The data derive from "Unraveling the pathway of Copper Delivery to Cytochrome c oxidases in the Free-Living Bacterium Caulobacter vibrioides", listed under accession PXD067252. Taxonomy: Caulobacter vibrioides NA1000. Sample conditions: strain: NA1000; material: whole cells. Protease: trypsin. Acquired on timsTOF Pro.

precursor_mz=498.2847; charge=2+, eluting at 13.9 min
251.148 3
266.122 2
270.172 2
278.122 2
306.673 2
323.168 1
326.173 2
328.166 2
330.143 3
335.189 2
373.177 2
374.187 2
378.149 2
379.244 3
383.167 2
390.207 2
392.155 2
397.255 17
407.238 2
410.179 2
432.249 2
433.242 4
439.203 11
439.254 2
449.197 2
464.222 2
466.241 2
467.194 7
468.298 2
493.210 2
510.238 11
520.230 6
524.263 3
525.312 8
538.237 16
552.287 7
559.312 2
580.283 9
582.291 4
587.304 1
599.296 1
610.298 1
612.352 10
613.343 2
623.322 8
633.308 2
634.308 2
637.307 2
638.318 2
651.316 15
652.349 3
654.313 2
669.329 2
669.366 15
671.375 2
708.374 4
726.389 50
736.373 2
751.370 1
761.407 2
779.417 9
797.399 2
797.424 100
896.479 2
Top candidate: VVAGGSGAHLK
Match probability: 99%
Mods: none
Chemical formula: C43H74N14O13
Calculated monoisotopic mass: 994.5560 Da
Mass error: -1.1 ppm
Intensity explained: 58%
Backbone bonds with an ion: 9 of 10
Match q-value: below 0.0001
Organism: Caulobacter vibrioides
Precursor neutral mass: 994.555 Da
Residues whose order the peaks leave open: L10-K11
Ion assignments: 397.255 is y3+; 468.298 is y4+; 525.312 is y5+; 612.352 is y6+; 306.673 is y6++; 669.366 is y7+; 335.189 is y7++; 726.389 is y8+; 797.424 is y9+; 896.479 is y10+; 736.373 is b9+; 379.244 is y3-H2O+; 652.349 is y7-NH3+; 708.374 is y8-H2O+; 779.417 is y9-H2O+; 390.207 is y9-H2O++; 251.148 is internal HL